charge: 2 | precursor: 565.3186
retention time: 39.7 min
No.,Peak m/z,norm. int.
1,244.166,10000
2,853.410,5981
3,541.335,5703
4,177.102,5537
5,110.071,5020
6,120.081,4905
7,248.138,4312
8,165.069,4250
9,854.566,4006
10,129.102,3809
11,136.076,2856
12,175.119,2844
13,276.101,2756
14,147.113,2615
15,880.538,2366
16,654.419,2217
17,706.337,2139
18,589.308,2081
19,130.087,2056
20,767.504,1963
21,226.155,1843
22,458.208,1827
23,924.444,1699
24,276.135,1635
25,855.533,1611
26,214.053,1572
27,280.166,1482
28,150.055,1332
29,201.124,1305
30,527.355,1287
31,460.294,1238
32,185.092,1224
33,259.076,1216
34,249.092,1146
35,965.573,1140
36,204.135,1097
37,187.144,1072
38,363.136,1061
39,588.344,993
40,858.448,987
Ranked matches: {"M[+15.9949]QSILPSIPK": "99%"}
Chemical formula: C50H88N12O15S
Precursor mass error: +1.2 ppm
Explained intensity: 39%
Bond coverage: 6 of 9
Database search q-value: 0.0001
Order not fixed by the main ion series: M1-Q2, P6-I8
Annotation:
ion	m/z
y1	147.113
y2	244.166
y5	541.335
y6	654.419
y7	767.504
b2	276.101
b3	363.136
b5	589.308
y1-H2O	129.102
y1-NH3	130.087
y2-H2O	226.155
y9-NH3	965.573
b2-NH3	259.076
b4-H2O	458.208

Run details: The sample was obtained from Scophthalmus maximus. Recorded for this sample: material: liver lipid droplets; time: 48 hours post-injection; treatment: PBS injection (control). Peptides were generated by digestion with trypsin. Data were collected with HCD fragmentation on Q Exactive HF.